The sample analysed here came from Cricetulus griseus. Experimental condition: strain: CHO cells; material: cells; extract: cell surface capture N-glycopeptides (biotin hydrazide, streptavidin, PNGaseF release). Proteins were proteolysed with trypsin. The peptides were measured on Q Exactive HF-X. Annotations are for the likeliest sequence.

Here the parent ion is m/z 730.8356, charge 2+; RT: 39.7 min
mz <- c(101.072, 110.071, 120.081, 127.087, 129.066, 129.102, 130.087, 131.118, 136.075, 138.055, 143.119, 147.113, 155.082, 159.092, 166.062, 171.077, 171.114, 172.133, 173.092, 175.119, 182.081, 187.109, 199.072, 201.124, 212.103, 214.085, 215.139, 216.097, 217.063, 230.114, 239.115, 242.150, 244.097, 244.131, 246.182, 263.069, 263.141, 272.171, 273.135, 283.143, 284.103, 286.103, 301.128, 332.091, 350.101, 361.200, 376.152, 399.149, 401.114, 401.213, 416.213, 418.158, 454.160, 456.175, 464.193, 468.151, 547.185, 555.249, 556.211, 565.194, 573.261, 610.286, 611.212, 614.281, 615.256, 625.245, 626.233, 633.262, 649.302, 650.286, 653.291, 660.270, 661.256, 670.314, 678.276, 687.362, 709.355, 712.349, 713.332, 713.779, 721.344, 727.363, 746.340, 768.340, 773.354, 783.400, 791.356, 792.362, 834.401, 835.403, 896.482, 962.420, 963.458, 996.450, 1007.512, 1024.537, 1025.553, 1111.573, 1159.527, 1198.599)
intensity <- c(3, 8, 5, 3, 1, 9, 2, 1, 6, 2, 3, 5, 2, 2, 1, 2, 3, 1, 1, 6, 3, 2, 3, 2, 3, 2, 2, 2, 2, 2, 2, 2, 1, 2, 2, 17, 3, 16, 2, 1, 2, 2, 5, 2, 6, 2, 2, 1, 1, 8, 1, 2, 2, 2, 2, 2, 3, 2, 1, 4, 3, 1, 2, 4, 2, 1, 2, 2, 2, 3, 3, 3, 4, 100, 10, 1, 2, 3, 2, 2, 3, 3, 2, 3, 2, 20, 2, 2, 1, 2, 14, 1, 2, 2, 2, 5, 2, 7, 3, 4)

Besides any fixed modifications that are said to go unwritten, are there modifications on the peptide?
Yes, list oxidation on M1 and deamidation on N2.

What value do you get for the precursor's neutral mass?
Neutral mass = 2 × (m/z − 1.00728) = 1459.657 Da.

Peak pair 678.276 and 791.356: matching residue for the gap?
Observed difference: 113.080. Matching residue: leucine or isoleucine (L/I). Residue mass: 113.084.

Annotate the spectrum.
y(1) = 175.119; y(2) = 272.171; y(3) = 401.213; y(5) = 573.261; y(6) = 670.314; y(7) = 783.400; y(8) = 896.482; y(9) = 1024.537; y(10) = 1111.573; y(11) = 1198.599; b(2) = 263.069; b(3) = 350.101; b(5) = 565.194; b(6) = 678.276; b(7) = 791.356; y(5)-H2O = 555.249; y(6)-NH3 = 653.291; y(9)-NH3 = 1007.512; b(2)-CH4SO = 199.072; b(3)-CH4SO = 286.103; b(3)-H2O = 332.091; b(5)-H2O = 547.185; b(6)-CH4SO = 614.281; b(6)-H2O = 660.270; b(7)-CH4SO = 727.363; b(7)-H2O = 773.354; internal PG-CO = 127.087; internal PG = 155.082; internal SQ = 216.097; internal QL = 242.150; internal PGDE = 399.149; internal SSQL = 416.213; internal N[+0.9840]SSQ = 418.158; Imm-Q = 101.072

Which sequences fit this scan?
M[+15.9949]N[+0.9840]SSQLIPGDEPR
Estimated confidence: 0.99
Lower-ranked matches: none

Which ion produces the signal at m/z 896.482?
m/z: 896.482 | Ion: y(8) | Description: the last 8 residues (LIPGDEPR), charge 1+